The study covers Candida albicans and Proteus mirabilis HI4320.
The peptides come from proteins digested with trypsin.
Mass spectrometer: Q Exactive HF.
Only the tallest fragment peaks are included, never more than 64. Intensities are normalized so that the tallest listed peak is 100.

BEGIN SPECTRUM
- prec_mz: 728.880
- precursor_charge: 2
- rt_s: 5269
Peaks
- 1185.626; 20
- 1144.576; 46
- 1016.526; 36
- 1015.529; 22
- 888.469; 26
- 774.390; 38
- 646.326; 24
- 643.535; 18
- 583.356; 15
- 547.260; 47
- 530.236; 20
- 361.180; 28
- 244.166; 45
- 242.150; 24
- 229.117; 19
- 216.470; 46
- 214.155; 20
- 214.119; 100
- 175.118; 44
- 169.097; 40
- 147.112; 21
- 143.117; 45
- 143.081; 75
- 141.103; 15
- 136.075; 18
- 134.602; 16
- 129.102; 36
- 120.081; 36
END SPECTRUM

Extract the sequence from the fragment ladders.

The neutral mass of the precursor (m/z 728.880, 2+) is 1455.745 Da.

Series: y; read from: C-terminus; start: water plus a proton (19.018):
y1 175.118: +156.100 = R
y ion 361.180: +186.062 = a gap, perhaps W, or A + D, or E + G
y ion 547.260: +186.080 = W
y ion 646.326: +99.066 = V
y ion 774.390: +128.064 = Q
y ion 1015.529: +241.139 = a gap, perhaps L/I + Q
y ion 1144.576: +129.047 = E
From: last y ion; to: whole peptide (MH+); difference: 312.18 = an unresolved gap

b ladder (N-terminus first), start = proton (1.007):
b2 143.081: +142.074 = maybe A + A
b3 214.119: +71.038 = A

Between the cleavages of b 214.119 and y 1144.576, by the precursor mass: 99.07 = V

So far the sequence reads {142.074}AVE{241.139}QVW{186.062}R, with masses in place of the unread parts.

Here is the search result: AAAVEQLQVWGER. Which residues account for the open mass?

AA weighs 142.074, for the gap of 142.074.
QL weighs 241.143, for the gap of 241.139.
GE weighs 186.064, for the gap of 186.062.
Calculated mass 1455.747 Da; observed 1455.745 Da.

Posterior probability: 99%
Marked peaks: 175.118 = y1, 361.180 = y3, 547.260 = y4, 646.326 = y5, 774.390 = y6, 1015.529 = y8, 1144.576 = y9, 143.081 = b2, 214.119 = b3, 530.236 = y4-17, 214.155 = int QL-28, 229.117 = int VE, 242.150 = int QL